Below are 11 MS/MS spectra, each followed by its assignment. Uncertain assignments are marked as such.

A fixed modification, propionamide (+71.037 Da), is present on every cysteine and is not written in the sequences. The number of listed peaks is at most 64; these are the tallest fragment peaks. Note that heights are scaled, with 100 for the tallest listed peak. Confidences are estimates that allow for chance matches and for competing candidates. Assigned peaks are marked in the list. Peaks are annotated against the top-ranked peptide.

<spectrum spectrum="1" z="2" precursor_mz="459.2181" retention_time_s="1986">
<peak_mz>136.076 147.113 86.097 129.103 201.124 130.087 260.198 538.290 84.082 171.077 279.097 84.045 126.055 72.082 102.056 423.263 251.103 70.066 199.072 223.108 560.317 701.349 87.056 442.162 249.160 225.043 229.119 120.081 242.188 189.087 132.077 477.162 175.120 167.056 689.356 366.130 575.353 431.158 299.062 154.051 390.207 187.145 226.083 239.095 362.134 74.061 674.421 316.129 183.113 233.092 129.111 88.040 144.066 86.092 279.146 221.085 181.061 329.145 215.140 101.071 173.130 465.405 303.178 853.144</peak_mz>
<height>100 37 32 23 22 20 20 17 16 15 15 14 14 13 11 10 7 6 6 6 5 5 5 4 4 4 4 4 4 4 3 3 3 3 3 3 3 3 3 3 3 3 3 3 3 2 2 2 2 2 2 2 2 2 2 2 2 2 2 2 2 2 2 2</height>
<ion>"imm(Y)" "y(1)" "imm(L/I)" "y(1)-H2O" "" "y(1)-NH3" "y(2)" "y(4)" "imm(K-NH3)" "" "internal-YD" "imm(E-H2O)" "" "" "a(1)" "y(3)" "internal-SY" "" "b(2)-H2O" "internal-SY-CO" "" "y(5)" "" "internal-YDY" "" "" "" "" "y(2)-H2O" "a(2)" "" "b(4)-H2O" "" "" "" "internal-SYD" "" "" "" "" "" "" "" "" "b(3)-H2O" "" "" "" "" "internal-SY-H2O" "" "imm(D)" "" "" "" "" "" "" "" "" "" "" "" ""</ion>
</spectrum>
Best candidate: ESYDYLK, 90%
Modifications: none | Calculated monoisotopic mass: 916.4178 Da | Intensity explained: 69% | Bond coverage: 5 of 6 | Protein match: Vacuolar protein sorting-associated protein 29 (VPS29, Q9UBQ0) | Measured neutral mass: 916.422 Da | Order not shown by the fragments: E1-S2

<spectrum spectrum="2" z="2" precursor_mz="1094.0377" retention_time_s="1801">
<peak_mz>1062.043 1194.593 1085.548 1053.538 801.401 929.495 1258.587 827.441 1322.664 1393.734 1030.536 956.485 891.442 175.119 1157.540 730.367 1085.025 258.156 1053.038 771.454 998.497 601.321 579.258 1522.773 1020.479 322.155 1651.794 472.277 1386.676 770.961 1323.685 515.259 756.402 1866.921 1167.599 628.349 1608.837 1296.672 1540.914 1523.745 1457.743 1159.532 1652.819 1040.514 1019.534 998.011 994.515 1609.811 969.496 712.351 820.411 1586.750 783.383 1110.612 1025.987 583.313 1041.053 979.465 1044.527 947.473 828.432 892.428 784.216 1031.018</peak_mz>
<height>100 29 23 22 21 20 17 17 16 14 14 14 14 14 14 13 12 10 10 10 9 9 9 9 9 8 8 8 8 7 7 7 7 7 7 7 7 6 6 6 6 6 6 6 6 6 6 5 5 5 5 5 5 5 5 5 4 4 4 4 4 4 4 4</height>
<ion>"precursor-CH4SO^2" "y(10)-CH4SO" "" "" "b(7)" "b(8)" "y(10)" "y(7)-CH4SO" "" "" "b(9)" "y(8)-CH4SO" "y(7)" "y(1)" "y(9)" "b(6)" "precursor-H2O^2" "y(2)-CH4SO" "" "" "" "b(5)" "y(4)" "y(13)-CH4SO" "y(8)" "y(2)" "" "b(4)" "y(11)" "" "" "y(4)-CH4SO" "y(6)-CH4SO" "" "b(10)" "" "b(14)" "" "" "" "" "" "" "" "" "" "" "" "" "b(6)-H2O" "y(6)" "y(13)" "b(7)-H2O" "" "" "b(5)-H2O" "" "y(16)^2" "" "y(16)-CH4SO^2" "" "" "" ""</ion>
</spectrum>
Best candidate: KTLEEEAKTHEAQIQEM(+15.99)R, 90%
Modifications: oxidation on M17 | Calculated monoisotopic mass: 2186.0637 Da | Intensity explained: 64% | Bond coverage: 13 of 17 | Protein match: Myosin-9 (MYH9, P35579) | Measured neutral mass: 2186.061 Da | Order not shown by the fragments: K1-T2, L3-E4, Q13-I14, Q15-E16

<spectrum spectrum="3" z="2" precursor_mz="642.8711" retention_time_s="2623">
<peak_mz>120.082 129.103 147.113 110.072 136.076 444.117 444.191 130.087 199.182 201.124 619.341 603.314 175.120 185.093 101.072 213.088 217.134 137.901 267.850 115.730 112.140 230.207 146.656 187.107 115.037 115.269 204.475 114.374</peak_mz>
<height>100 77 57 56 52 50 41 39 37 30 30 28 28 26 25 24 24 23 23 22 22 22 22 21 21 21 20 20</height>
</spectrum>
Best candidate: unidentified
Measured neutral mass: 1283.728 Da

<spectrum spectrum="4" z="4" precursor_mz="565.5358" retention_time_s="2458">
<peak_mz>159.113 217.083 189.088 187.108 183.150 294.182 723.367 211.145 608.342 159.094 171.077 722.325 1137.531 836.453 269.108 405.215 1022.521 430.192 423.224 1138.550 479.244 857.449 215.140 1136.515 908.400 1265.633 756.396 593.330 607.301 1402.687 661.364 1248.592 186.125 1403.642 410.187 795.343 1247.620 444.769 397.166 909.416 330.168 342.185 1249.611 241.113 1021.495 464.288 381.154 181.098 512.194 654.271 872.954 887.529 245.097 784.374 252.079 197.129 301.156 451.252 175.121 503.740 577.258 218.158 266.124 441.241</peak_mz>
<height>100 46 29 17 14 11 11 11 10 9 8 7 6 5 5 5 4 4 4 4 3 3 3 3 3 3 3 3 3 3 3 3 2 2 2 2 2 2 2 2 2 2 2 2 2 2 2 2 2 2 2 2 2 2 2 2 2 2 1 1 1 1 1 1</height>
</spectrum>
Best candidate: no reliable match
Measured neutral mass: 2258.114 Da

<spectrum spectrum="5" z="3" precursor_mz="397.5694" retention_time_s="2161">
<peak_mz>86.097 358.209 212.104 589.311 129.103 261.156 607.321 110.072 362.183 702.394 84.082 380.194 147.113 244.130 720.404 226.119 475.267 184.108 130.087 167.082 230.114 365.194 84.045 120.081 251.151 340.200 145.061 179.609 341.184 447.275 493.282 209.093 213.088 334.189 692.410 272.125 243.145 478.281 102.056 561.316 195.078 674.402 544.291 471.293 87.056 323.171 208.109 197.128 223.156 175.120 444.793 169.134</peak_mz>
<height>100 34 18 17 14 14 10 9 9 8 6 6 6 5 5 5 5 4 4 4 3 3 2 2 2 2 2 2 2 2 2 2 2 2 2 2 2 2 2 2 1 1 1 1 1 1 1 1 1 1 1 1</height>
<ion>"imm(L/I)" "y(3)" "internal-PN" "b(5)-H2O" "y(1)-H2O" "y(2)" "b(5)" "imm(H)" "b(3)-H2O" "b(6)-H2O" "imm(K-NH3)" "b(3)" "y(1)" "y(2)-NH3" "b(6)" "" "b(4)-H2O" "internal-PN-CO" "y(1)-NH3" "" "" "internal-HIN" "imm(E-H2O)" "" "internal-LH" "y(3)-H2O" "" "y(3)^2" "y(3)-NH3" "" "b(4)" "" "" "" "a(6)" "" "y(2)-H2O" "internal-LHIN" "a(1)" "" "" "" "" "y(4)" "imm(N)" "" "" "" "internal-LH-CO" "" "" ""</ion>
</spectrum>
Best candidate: ELHINLIPNK, 98%
Modifications: none | Calculated monoisotopic mass: 1189.6819 Da | Intensity explained: 89% | Bond coverage: 7 of 9 | Measured neutral mass: 1189.686 Da | Order not shown by the fragments: E1-H3

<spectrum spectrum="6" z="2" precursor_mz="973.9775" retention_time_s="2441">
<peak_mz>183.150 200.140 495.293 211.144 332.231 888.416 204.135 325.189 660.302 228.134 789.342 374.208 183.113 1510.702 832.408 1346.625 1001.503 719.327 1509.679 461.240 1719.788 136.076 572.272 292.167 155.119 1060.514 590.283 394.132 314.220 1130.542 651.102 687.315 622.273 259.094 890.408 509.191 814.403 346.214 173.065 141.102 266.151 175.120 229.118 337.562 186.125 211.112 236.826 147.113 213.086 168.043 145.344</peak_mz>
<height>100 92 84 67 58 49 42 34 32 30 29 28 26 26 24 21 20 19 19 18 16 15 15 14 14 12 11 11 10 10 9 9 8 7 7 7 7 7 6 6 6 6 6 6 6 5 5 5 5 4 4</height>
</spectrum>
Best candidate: no reliable match
Measured neutral mass: 1945.940 Da

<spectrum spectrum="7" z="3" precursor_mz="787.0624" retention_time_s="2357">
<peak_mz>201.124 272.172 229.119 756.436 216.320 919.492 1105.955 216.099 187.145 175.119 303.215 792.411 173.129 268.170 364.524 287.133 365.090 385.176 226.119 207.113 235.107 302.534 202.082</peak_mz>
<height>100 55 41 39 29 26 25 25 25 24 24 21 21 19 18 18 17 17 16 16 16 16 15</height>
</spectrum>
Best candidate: no reliable match
Measured neutral mass: 2358.165 Da

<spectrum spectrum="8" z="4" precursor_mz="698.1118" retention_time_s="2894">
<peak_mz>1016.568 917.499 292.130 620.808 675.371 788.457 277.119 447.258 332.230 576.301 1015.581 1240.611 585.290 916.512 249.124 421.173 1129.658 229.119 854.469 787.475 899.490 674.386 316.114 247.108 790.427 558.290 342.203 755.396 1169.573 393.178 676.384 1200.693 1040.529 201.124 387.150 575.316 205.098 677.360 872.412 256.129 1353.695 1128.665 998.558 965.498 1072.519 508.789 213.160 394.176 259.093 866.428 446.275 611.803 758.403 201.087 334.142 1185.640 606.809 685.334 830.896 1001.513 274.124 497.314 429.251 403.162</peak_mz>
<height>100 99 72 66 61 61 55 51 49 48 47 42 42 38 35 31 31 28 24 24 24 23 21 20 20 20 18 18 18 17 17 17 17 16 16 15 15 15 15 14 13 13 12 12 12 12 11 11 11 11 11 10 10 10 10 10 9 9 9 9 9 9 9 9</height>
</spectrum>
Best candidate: no reliable match
Measured neutral mass: 2788.418 Da

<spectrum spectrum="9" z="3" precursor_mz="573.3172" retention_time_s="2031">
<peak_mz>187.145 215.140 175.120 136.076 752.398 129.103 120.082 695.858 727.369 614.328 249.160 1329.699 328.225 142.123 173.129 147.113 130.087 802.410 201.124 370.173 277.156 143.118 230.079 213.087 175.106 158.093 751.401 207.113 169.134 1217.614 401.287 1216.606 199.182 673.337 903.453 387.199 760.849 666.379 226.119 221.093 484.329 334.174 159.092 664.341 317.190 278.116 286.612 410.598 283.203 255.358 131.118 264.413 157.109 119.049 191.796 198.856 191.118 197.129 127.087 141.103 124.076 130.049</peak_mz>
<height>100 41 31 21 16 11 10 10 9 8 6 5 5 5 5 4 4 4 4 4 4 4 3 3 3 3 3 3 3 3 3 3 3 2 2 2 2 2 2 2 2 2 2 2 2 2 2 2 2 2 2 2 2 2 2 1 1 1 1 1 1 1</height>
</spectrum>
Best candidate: none found
Measured neutral mass: 1716.930 Da

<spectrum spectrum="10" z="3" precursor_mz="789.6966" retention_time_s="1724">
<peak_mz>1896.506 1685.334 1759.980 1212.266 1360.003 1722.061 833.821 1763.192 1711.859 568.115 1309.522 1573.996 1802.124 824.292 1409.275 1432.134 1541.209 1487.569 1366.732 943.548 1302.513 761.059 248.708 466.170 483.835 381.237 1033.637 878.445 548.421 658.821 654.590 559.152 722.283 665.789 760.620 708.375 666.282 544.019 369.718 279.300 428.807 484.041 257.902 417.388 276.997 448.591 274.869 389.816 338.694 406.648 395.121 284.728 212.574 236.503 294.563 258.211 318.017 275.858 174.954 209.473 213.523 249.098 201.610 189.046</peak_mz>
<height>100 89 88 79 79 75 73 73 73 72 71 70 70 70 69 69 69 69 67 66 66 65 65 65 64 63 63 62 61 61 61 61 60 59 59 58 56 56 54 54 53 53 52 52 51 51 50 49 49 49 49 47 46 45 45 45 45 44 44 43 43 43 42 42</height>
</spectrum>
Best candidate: no peptide assigned
Measured neutral mass: 2366.068 Da

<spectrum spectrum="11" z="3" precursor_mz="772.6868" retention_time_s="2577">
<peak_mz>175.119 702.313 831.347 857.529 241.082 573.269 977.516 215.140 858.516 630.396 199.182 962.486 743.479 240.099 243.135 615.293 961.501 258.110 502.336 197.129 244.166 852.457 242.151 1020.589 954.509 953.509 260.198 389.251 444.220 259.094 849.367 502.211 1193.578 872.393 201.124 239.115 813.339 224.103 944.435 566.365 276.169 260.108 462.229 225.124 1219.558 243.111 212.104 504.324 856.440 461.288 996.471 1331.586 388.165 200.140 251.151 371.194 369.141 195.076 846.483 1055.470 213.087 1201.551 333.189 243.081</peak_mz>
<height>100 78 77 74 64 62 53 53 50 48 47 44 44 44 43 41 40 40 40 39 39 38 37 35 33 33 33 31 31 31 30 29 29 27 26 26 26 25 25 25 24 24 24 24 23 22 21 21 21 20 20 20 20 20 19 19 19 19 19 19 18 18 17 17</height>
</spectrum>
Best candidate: none found
Measured neutral mass: 2315.039 Da

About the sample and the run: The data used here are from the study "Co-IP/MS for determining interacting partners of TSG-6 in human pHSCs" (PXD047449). The sample was taken from Homo sapiens. Conditions of this sample: material: primary hepatic stellate cells; treatment: vehicle (PBS); time: 1 h; extract: anti-His tag co-immunoprecipitation. Protein cleavage by trypsin. Instrument: Orbitrap Fusion; fragmentation: HCD.